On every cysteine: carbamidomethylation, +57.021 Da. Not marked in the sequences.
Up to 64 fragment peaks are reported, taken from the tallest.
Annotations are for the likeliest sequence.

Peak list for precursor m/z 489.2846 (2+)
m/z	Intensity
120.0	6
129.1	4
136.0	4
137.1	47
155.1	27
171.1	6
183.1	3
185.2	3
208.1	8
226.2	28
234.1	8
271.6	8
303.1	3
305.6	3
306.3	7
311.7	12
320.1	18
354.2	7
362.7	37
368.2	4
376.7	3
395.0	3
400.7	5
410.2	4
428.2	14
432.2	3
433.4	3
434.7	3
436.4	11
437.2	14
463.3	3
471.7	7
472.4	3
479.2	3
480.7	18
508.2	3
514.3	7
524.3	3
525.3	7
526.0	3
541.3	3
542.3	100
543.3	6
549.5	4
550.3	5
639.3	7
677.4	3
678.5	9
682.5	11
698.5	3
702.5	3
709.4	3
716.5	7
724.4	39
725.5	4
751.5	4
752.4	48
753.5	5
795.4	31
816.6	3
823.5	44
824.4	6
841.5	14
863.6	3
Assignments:
- Imm-F, 120.0
- y1-H2O, 137.1
- y1, 155.1
- y2-H2O, 208.1
- y2, 226.2
- a2, 234.1
- b4^2+, 271.6
- b5^2+, 320.1
- b3-H2O, 410.2
- b3, 428.2
- y7^2+, 432.2
- y4, 436.4
- a4, 514.3
- b4-H2O, 524.3
- b4-NH3, 525.3
- b4, 542.3
- b4 M+1, 543.3
- y5, 550.3
- b5, 639.3
- y6-H2O, 698.5
- y6, 716.5
- a6, 724.4
- b6, 752.4
- b6 M+1, 753.5
- b7, 823.5
- b7 M+1, 824.4
- y7, 863.6
Proposed peptide: NFR[Label:13C(6)15N(4)]NPLAK[Label:13C(6)15N(2)] (prob. 0.99)
Matched intensity: 65%
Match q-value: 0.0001
Source protein: Alpha-enolase (ENO1, P06733)
Protein positions: 427-434
Order not shown by the fragments: none

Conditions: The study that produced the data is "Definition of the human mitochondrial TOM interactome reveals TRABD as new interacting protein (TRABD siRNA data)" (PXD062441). Biological source: Homo sapiens. Proteins were subjected to digestion with trypsin. Instrument = Orbitrap Ascend; fragmentation = HCD. Fragment tolerance: 0.5 m/z.